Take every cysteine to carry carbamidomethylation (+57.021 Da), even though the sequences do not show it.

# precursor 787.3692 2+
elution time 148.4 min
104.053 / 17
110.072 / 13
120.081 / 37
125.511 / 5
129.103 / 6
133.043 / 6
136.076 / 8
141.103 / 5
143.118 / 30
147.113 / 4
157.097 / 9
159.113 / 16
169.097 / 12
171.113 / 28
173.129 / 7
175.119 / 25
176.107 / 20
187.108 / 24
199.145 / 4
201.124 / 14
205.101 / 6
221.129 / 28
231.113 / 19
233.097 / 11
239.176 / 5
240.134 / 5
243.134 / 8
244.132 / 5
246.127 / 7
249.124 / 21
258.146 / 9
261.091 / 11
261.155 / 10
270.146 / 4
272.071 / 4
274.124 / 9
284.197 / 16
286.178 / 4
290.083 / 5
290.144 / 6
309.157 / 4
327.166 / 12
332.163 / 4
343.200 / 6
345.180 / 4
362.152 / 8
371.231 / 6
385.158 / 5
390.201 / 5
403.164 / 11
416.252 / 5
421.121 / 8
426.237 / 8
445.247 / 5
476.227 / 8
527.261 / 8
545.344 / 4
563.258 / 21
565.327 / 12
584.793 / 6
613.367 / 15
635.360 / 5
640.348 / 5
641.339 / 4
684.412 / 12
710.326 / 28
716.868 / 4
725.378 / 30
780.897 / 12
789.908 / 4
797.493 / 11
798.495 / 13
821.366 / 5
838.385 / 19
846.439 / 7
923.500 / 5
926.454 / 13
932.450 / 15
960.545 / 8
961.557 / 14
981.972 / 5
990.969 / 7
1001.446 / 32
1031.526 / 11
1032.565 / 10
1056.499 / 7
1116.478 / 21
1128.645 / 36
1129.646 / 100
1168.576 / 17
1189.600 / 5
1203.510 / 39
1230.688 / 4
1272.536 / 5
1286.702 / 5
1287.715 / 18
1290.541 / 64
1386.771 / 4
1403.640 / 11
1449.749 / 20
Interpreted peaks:
120.081	Imm-F
136.076	Imm-Y
143.118	a2+
171.113	b2+
175.119	y1+
284.197	b3+
290.144	y2+
371.231	b4+
476.227	y3+
563.258	y4+
710.326	y5+
821.366	y6-NH3+
838.385	y6+
1001.446	y7+
1116.478	y8+
1203.510	y9+
1272.536	y10-H2O+
1290.541	y10+
Hits:
* GLLSSDYQFSWDR - very high
Chemical formula: C71H100N18O23; Precursor error: +1.9 ppm; Intensity explained: 31%; Cleavages seen: 11 of 12; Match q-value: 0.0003; Protein match: Probable arginine--tRNA ligase, mitochondrial (RARS2, A0A8V0XEC3)
Looks chimeric with: FTMECLEPAIHVYELHENK, charge 3, m/z 787.37; its peaks: y1+ 147.113, b2+ 249.124, y2+ 261.155, y3+ 390.201, y4+ 527.261, y7+ 932.450, y9+ 1168.576, y12+ 1449.749

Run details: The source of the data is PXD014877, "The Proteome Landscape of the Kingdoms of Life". Sample details: organism: Gallus gallus; fraction: high-pH fraction 7. The sample was digested using trypsin. The peptide ions were fragmented by HCD; the mass spectrometer was Q Exactive.